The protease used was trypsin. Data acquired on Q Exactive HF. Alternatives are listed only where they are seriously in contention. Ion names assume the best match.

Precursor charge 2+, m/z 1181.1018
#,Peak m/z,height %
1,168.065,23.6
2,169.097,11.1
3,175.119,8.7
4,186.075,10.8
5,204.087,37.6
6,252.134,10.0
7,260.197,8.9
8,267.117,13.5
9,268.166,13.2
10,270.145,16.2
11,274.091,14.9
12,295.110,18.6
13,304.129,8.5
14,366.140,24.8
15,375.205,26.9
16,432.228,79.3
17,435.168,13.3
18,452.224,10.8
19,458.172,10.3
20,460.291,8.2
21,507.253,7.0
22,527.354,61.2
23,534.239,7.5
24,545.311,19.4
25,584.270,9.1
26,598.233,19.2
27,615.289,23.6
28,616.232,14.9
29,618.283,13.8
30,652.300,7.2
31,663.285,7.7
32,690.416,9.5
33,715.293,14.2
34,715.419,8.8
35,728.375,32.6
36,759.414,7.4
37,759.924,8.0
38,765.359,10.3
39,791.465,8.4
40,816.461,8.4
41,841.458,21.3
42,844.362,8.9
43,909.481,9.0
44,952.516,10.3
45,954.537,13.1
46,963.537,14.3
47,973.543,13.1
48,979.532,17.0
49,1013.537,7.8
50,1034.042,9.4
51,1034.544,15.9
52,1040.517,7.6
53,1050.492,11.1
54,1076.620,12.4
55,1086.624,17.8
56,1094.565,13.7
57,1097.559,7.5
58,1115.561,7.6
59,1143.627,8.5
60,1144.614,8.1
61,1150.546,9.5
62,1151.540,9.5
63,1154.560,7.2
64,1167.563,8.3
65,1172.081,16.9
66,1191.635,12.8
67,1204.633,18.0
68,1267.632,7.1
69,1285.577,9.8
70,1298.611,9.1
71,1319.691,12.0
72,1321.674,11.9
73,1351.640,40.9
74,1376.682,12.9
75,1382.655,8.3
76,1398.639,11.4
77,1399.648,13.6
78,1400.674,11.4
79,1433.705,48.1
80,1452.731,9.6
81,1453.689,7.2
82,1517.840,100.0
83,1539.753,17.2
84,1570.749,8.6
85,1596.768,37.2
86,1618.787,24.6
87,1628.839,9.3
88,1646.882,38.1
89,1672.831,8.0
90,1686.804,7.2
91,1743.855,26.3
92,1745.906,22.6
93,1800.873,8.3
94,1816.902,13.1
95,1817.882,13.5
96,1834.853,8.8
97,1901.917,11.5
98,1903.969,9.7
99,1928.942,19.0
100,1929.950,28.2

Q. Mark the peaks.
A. 375.205 = y3, 432.228 = y4, 545.311 = y5, 715.419 = y7, 816.461 = y8, 963.537 = y9, 1076.620 = y10, 1191.635 = y11, 1517.840 = y14, 759.414 = y14^2, 1646.882 = y15, 952.516 = y18^2, 1034.042 = y19^2, 1115.561 = y20^2, 295.110 = b2, 458.172 = b3, 616.232 = b5, 844.362 = b7, 1285.577 = b11, 1398.639 = b12, 1816.902 = b16, 1929.950 = b17, 598.233 = b5-18, 1686.804 = b15-17, 267.117 = a2, 1172.081 = precursor-18^2, 268.166 = internal-IGP, 1034.544 = y19^2 isotope, 1399.648 = b12 isotope

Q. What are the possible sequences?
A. MYYSAVEPTKDIFTGLIGPMK
Probability: 99%

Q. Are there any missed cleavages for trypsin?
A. The peptide has 1, after K10.